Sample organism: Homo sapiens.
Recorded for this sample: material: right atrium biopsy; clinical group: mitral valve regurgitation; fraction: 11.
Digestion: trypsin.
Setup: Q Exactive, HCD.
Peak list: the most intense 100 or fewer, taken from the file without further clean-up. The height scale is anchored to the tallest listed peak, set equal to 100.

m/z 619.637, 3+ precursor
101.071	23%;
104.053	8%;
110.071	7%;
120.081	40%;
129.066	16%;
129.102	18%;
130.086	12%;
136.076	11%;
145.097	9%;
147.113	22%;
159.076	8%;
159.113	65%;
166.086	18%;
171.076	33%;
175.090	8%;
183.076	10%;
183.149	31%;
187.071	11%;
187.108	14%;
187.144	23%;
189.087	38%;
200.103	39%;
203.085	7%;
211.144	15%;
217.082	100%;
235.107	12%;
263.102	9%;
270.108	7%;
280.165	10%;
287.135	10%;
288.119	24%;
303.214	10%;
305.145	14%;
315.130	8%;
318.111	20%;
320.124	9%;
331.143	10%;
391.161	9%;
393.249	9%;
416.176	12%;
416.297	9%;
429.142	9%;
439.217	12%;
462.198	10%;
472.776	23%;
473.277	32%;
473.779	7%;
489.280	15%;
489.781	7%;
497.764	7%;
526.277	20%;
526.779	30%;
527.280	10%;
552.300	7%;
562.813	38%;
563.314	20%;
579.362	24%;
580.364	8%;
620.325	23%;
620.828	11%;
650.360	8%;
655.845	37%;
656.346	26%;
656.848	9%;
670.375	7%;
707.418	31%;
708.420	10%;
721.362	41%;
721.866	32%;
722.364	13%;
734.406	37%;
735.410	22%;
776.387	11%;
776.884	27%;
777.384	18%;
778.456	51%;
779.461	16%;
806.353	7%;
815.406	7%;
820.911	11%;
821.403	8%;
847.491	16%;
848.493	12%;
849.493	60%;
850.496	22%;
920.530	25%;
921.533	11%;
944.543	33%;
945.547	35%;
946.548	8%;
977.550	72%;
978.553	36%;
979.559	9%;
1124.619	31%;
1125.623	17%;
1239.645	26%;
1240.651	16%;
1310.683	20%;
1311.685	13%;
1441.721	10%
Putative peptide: TDAQMADFGAAAQYLRK, 0.99
Molecular formula: C80H125N23O26S; Calculated mass: 1855.8887 Da; Intensity explained: 66%; Backbone bonds with an ion: 15 of 16; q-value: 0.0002; Source protein: Myosin-6 (MYH6, P13533); Position in protein: 2-18; Observed mass: 1855.889 Da; Residues whose order the peaks leave open: T1-D2
Peaks accounted for: 101.071 -> immonium Q | 104.053 -> immonium M | 120.081 -> immonium F | 129.066 -> int(GA) | 129.102 -> y1-H2O | 130.086 -> y1-NH3 | 136.076 -> immonium Y | 147.113 -> y1 | 159.076 -> int(DA-CO) | 175.090 -> int(MA-CO) | 187.071 -> int(DA) | 189.087 -> a2 | 200.103 -> int(AQ) | 203.085 -> int(MA) | 217.082 -> b2 | 235.107 -> int(DF-CO) | 263.102 -> int(DF) | 270.108 -> b3-H2O | 288.119 -> b3 | 303.214 -> y2 | 315.130 -> int(DAQ) | 318.111 -> int(MAD) | 320.124 -> int(DFG) | 331.143 -> int(AQM) | 391.161 -> int(ADFG) | 416.176 -> b4 | 416.297 -> y3 | 489.280 -> y9++ | 489.781 -> y9++ isotope | 562.813 -> y10++ | 563.314 -> y10++ isotope | 579.362 -> y4 | 580.364 -> y4 isotope | 655.845 -> y12++ | 656.346 -> y12++ isotope | 656.848 -> y12++ 2nd isotope | 707.418 -> y5 | 708.420 -> y5 isotope | 721.362 -> y13++ | 721.866 -> y13++ isotope | 722.364 -> y13++ 2nd isotope | 776.387 -> y14-H2O++ | 776.884 -> y14-NH3++ | 777.384 -> y14-NH3++ isotope | 778.456 -> y6 | 779.461 -> y6 isotope | 820.911 -> y15++ | 849.493 -> y7 | 850.496 -> y7 isotope | 920.530 -> y8 | 921.533 -> y8 isotope | 977.550 -> y9 | 978.553 -> y9 isotope | 979.559 -> y9 2nd isotope | 1124.619 -> y10 | 1125.623 -> y10 isotope | 1239.645 -> y11 | 1240.651 -> y11 isotope | 1310.683 -> y12 | 1311.685 -> y12 isotope | 1441.721 -> y13